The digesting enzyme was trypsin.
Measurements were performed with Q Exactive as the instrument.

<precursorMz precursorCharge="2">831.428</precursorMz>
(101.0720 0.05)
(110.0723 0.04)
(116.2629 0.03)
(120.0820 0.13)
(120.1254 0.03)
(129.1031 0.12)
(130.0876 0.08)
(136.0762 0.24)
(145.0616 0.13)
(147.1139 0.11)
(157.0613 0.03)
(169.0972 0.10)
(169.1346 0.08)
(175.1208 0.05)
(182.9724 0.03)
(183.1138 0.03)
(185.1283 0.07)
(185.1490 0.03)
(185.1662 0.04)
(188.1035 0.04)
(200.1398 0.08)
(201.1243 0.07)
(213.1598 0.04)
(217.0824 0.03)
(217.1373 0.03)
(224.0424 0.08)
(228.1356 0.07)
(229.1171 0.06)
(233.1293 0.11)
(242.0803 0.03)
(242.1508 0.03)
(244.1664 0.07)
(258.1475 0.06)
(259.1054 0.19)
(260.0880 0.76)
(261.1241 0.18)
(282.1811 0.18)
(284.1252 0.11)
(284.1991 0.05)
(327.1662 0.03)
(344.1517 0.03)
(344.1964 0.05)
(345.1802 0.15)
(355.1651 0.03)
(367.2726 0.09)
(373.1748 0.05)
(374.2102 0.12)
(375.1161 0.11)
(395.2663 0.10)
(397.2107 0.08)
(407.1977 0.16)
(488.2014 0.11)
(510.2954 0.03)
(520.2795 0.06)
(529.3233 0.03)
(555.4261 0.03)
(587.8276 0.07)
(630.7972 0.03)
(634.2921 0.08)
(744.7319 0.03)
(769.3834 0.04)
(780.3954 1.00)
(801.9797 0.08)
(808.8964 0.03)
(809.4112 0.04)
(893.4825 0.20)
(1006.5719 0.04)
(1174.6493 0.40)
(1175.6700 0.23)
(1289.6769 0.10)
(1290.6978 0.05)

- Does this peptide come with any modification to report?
  Yes: deamidation on N3.

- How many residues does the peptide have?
  Length: 15 residues.

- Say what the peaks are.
  147.1139: y(1) +K, 407.1977: y(3) +ME, 520.2795: y(4) +I, 780.3954: y(6) +PY, 893.4825: y(7) +I, 1006.5719: y(8) +L, 1174.6493: y(10) +PA, 587.8276: y(10) 2+, 1289.6769: y(11) +D, 145.0616: b(2) +SG, 260.0880: b(3) +N[Deamidated], 373.1748: b(4) +I, 488.2014: b(5) +D, 769.3834: b(8) +PAL, 129.1031: y(1)-H2O, 130.0876: y(1)-NH3, 258.1475: y(2)-H2O, 242.0803: b(3)-H2O, 355.1651: b(4)-H2O, 345.1802: a(4), 169.0972: internal PA, 185.1283: internal AL, 201.1243: internal N[Deamidated]I-CO, 229.1171: internal N[Deamidated]I, 233.1293: internal PY-CO, 261.1241: internal PY, 282.1811: internal PAL, 284.1252: internal DPA, 374.2102: internal IPY, 395.2663: internal PALI, 397.2107: internal IDPA, 634.2921: internal PYIME, 136.0762: Y immonium

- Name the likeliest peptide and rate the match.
  SGN[Deamidated]IDPALIPYIMEK
Probability correct: 98%

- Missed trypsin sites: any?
  None present.

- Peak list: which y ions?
  y1, y3, y4, y6, y7, y8, y10 and y11.